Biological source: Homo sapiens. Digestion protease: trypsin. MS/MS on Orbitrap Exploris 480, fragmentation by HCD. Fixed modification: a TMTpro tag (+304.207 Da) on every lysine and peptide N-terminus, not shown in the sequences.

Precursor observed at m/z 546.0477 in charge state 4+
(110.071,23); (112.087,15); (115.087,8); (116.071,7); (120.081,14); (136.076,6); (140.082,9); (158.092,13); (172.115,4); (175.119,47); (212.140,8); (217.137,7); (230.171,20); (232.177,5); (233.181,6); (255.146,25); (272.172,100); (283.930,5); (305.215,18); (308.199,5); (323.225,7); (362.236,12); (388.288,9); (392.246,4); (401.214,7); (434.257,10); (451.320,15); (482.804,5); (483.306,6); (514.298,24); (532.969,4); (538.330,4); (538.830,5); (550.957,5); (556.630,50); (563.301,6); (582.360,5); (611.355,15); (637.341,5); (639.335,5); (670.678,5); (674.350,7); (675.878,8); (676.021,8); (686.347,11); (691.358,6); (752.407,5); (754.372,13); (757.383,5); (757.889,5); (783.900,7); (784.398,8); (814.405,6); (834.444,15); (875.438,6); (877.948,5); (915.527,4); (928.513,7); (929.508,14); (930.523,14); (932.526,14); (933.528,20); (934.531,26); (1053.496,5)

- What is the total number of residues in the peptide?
  17 residues.

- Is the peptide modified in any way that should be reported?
  None to report.

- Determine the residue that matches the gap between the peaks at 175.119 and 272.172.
  The gap comes to 97.053. The residue that fits is proline (P), residue mass 97.053.

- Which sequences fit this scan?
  {"GPRPIREAGEQGDIEPR": 0.99}

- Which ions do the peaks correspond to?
  112.087: Imm-R-17; 158.092: y1-17; 175.119: y1; 255.146: y2-17; 272.172: y2; 305.215: cleaved tag; 308.199: b3^2+; 362.236: b1; 401.214: y3; 482.804: b6-17^2+; 483.306: b6-17^2+ 13C; 514.298: y4; 556.630: b13^3+; 611.355: b9-17^2+; 637.341: b15^3+; 675.878: b10-17^2+; 686.347: y6; 783.900: y14^2+; 784.398: y14^2+ 13C; 814.405: y7; 834.444: b13^2+; 1053.496: y10-18

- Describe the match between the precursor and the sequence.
  The calculated m/z is 546.0478, so the error is -0.3 ppm.

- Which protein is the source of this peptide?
  Ras GTPase-activating protein-binding protein 1 (G3BP1, Q13283), residues 315 to 331.

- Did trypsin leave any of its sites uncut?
  Yes, 1: after R6.

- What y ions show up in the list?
  y1, y2, y3, y4, y6, y7 and y14.